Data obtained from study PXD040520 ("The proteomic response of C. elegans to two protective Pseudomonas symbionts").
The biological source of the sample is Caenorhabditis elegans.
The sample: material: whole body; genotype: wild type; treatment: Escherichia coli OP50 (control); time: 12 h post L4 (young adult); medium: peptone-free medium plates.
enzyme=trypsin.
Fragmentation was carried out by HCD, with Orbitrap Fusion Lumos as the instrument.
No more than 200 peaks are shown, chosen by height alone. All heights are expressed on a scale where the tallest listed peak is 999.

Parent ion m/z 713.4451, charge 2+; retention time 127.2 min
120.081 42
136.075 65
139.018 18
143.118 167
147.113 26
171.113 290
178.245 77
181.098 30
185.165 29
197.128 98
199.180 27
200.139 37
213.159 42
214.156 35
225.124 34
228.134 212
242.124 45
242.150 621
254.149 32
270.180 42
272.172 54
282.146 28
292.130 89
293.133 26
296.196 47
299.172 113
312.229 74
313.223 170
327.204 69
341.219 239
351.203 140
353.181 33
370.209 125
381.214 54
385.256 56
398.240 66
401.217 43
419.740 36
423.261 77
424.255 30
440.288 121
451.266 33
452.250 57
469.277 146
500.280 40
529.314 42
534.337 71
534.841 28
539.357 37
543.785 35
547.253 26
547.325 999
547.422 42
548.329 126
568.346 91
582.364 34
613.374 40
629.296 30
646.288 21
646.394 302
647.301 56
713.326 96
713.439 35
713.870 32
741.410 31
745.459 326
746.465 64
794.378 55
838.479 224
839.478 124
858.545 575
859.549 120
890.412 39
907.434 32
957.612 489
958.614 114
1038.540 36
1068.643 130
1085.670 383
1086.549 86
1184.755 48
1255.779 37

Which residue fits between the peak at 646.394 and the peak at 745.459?
That is a gap of 99.065, so it matches valine (V) (residue mass 99.068).

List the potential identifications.
1) VAAVQVIVVPVGFK	almost certain, 99%

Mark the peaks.
| m/z | ion |
|---|---|
| 547.325 | y5 |
| 242.150 | b3 |
| 858.545 | y8 |
| 957.612 | y9 |
| 1085.670 | y10 |
| 745.459 | y7 |
| 646.394 | y6 |
| 171.113 | b2 |
| 341.219 | b4 |
| 228.134 | int. VQ |
| 313.223 | a4 |
| 143.118 | a2 |
| 469.277 | b5 |
| 351.203 | y3 |
| 1068.643 | y10-NH3 |
| 548.329 | y5 iso1 |
| 370.209 | int. AAVQ |
| 440.288 | int. VQVI |
| 859.549 | y8 iso1 |
| 958.614 | y9 iso1 |
| 299.172 | int. AVQ |
| 197.128 | int. VP |
| 568.346 | b6 |
| 312.229 | int. VIV |
| 327.204 | int. VQV |
| 398.240 | int. AVQV |
| 746.465 | y7 iso1 |
| 452.250 | b5-NH3 |
| 296.196 | int. VVP |
| 401.217 | int. PVGF |
| 120.081 | imm F |
| 213.159 | int. VI |
| 200.139 | int. VQ-CO |
| 1255.779 | y12 |
| 214.156 | a3 |
| 451.266 | b5-H2O |
| 254.149 | int. PVG |
| 185.165 | int. VI-CO |
| 147.113 | y1 |